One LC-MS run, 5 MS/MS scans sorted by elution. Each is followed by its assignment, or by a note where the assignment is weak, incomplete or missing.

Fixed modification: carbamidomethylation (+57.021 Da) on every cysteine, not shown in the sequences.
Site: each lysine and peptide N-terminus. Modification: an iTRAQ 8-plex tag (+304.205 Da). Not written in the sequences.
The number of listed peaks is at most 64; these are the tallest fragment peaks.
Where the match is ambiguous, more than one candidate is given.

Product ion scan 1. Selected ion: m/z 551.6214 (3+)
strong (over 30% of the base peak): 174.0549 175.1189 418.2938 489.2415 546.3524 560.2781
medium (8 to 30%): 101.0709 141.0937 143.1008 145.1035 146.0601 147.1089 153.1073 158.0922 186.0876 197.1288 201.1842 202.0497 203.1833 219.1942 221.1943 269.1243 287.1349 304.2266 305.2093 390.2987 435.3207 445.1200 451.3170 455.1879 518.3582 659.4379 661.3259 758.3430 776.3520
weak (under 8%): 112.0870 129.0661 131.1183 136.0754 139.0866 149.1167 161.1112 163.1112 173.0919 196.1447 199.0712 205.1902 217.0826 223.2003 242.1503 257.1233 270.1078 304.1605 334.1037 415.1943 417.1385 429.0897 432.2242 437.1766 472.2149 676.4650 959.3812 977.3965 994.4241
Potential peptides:
1. LQIW(diox)DTAGQER, 20%
2. LQLW(diox)DTAGQER, 20%
3. IQIW(diox)DTAGQER, 20%
4. IQLW(diox)DTAGQER, 20%
The I/L forms fit the peaks equally well.
Assigned peaks (first sequence):
- Imm-Q, 101.0709
- Imm-R-NH3, 112.0870
- internal AG, 129.0661
- y1-NH3, 158.0922
- internal TA, 173.0919
- y1, 175.1189
- internal GQ, 186.0876
- internal DT-H2O, 199.0712
- internal DT, 217.0826
- internal QI, 242.1503
- internal AGQ, 257.1233
- y2-NH3, 287.1349
- y2, 304.1605
- whole tag, 305.2093
- internal W(diox)D, 334.1037
- a1, 390.2987
- y3-NH3, 415.1943
- b1, 418.2938
- y3, 432.2242
- y4-NH3, 472.2149
- y4, 489.2415
- a2, 518.3582
- b2, 546.3524
- y5, 560.2781
- b3, 659.4379
- y6, 661.3259
- y7-H2O, 758.3430
- y7, 776.3520
- y8-NH3, 977.3965
- y8, 994.4241

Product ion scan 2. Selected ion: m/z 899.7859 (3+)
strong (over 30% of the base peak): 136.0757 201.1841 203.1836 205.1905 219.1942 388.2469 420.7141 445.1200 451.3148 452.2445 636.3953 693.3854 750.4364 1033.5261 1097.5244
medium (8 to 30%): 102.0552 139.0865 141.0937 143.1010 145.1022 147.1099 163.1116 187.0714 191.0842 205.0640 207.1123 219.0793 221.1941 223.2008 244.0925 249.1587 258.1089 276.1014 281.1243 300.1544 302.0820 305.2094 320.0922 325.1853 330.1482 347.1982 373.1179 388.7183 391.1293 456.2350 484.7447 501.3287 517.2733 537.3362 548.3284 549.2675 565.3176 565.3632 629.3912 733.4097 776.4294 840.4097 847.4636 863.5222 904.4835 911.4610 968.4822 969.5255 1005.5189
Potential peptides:
1. MIQM(diox)AGEIADGM(ox)AYLNANK, 45%
2. M(diox)IQMAGEIADGM(ox)AYLNANK, 40%
Same sequence; the site is what is uncertain.
Assigned peaks (first sequence):
- Imm-E, 102.0552
- Imm-Y, 136.0757
- internal ADG, 244.0925
- internal AGE, 258.1089
- internal GM(ox)A, 276.1014
- internal GEI, 300.1544
- whole tag, 305.2094
- internal DGM(ox), 320.0922
- internal ADGM(ox), 391.1293
- y1, 451.3148
- y2-NH3, 548.3284
- y2, 565.3632
- y3, 636.3953
- y4-NH3, 733.4097
- y4, 750.4364
- y5, 863.5222
- b5, 911.4610
- b6, 968.4822
- b7, 1097.5244

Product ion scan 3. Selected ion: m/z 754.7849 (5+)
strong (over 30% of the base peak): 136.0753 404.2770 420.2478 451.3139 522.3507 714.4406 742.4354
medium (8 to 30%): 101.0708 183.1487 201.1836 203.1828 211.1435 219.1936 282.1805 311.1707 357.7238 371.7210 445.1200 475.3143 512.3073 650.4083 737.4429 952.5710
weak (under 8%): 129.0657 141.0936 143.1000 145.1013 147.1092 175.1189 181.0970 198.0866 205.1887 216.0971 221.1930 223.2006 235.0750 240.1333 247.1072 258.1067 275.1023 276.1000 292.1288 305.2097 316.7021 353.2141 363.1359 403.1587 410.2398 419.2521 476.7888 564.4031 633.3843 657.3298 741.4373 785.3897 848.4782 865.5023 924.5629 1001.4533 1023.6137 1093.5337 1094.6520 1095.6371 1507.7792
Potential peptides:
1. VAD(-h2o)GLPLAASM(ox)QEDEQSGRDLQQYQSQAK, 40%
2. other, 60%
Assigned peaks:
- Imm-Q, 101.0708
- Imm-Y, 136.0753
- internal LP-CO, 183.1487
- internal QS-H2O, 198.0866
- internal LP, 211.1435
- internal QS, 216.0971
- internal SM(ox), 235.0750
- internal QE, 258.1067
- internal M(ox)Q, 276.1000
- internal PLA, 282.1805
- internal QY, 292.1288
- whole tag, 305.2097
- internal PLAA, 353.2141
- internal SM(ox)Q, 363.1359
- b1, 404.2770
- y1, 451.3139
- b2, 475.3143
- y2, 522.3507
- y3-NH3, 633.3843
- y3, 650.4083
- a5, 714.4406
- y4, 737.4429
- b5, 742.4354
- y5-NH3, 848.4782
- y5, 865.5023
- b7, 952.5710
- b8, 1023.6137
- b9, 1094.6520
- b9 M+1, 1095.6371

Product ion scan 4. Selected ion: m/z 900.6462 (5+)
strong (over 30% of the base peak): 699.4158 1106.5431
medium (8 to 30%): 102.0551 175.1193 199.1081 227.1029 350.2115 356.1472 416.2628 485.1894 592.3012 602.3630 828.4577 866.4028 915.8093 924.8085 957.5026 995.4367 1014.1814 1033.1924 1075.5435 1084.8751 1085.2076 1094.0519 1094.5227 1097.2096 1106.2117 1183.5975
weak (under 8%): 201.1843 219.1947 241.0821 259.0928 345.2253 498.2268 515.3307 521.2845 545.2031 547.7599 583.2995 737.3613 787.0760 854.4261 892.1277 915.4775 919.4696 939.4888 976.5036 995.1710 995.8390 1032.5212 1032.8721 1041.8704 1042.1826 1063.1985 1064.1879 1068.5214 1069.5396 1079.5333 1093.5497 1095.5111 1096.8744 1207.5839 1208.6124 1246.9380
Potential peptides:
1. SESEEEVLLVSSSRHPDRW(diox)IVP(ox)GGGMEPEEEPSVAAVR, 70%
2. SESEEEVLLVSSSRHPDRW(diox)IVPGGGM(ox)EPEEEPSVAAVR, 15%
3. other, 15%
Same sequence; the site is what is uncertain.
Assigned peaks (first sequence):
- Imm-E, 102.0551
- y1, 175.1193
- internal EP-CO, 199.1081
- internal EP, 227.1029
- internal EE-H2O, 241.0821
- internal EE, 259.0928
- y3, 345.2253
- y7^2, 350.2115
- internal EPE, 356.1472
- y4, 416.2628
- internal EPEE, 485.1894
- y5, 515.3307
- b2, 521.2845
- internal P(ox)GGGME, 545.2031
- y11-H2O^2, 583.2995
- y11^2, 592.3012
- y6, 602.3630
- y7, 699.4158
- b4, 737.3613
- y8, 828.4577
- b5, 866.4028
- b21^3, 924.8085
- y9-H2O, 939.4888
- y9, 957.5026
- b26^3, 1063.1985
- b17^2, 1093.5497
- b17^2 M+1, 1094.0519
- b7, 1094.5227
- b7 M+1, 1095.5111
- b27^3, 1106.2117
- b27^3 M+1, 1106.5431
- y11, 1183.5975

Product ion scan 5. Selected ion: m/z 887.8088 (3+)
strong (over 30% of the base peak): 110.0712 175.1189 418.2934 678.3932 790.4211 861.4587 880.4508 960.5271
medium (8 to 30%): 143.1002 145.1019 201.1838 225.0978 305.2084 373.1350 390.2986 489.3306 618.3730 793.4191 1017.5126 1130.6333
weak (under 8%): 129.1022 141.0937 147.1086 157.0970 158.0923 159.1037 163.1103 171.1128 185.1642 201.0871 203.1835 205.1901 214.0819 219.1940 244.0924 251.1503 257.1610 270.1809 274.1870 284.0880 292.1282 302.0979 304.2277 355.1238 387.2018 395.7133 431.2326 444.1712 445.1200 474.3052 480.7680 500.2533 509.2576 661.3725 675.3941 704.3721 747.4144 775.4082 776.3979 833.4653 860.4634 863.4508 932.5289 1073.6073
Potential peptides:
1. IAEGDAVIGVASSGLHSN(deam)GFSLVR, 99%
Mods: deamidation on N18; Theoretical neutral mass: 2660.4076 Da; Bond coverage: 16 of 23
Assigned peaks:
- Imm-H, 110.0712
- internal GV-CO, 129.1022
- internal GV, 157.0970
- y1-NH3, 158.0923
- internal AV, 171.1128
- y1, 175.1189
- internal AE, 201.0871
- internal HS, 225.0978
- internal GDA, 244.0924
- internal LH, 251.1503
- y2-NH3, 257.1610
- internal VIG, 270.1809
- y2, 274.1870
- internal EGD-H2O, 284.0880
- internal GFS, 292.1282
- internal EGD, 302.0979
- whole tag, 305.2084
- internal AEGD, 373.1350
- a1, 390.2986
- b1, 418.2934
- y4, 474.3052
- b2, 489.3306
- y9-H2O^2, 500.2533
- y9^2, 509.2576
- b3, 618.3730
- y6-NH3, 661.3725
- b4, 675.3941
- y6, 678.3932
- y7-H2O, 775.4082
- y7-NH3, 776.3979
- b5, 790.4211
- y7, 793.4191
- a6, 833.4653
- b6, 861.4587
- y8, 880.4508
- a7, 932.5289
- b7, 960.5271
- y9, 1017.5126
- b8, 1073.6073
- b9, 1130.6333

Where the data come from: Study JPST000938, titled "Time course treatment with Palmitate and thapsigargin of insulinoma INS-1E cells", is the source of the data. Sample source (organism): Rattus rattus. Conditions of this sample: material: INS-1E insulinoma cells; strain: INS-1E. The sample was digested using trypsin. Tandem mass spectra were obtained on LTQ Orbitrap Velos by means of HCD fragmentation.